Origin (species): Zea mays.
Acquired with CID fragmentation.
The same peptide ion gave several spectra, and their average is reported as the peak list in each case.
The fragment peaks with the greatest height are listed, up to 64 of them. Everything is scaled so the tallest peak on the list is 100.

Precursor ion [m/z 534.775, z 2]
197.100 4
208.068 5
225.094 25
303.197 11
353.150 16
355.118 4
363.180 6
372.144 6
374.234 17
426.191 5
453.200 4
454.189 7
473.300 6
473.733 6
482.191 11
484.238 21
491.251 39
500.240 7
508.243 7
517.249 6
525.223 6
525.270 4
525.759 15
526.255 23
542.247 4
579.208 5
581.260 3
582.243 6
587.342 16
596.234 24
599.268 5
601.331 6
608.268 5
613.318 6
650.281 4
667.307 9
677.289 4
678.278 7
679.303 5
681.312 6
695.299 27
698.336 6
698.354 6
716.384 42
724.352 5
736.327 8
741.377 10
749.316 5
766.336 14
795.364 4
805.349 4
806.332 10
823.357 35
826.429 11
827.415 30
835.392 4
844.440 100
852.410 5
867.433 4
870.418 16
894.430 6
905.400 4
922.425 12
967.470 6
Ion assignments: 303.197 is y3 | 374.234 is y4 | 473.300 is y5 | 587.342 is y6 | 716.384 is y7 | 844.440 is y8 | 491.251 is y9++ | 225.094 is b2 | 353.150 is b3 | 482.191 is b4 | 596.234 is b5 | 695.299 is b6 | 766.336 is b7 | 823.357 is b8 | 922.425 is b9 | 826.429 is y8-H2O | 827.415 is y8-NH3 | 579.208 is b5-NH3 | 677.289 is b6-H2O | 678.278 is b6-NH3 | 749.316 is b7-NH3 | 805.349 is b8-H2O | 806.332 is b8-NH3 | 905.400 is b9-NH3 | 453.200 is b9-NH3++ | 197.100 is a2 | 667.307 is a6 | 795.364 is a8 | 894.430 is a9 | 525.759 is parent-H2O++ | 526.255 is parent-NH3++ | 372.144 is internal QEN
Proposed peptide: SHQENVAGVK
Confidence: firm
Molecular formula: C44H73N15O16
Calculated mass: 1067.5360 Da
Explained intensity: 73%
Stretches of unproven order: none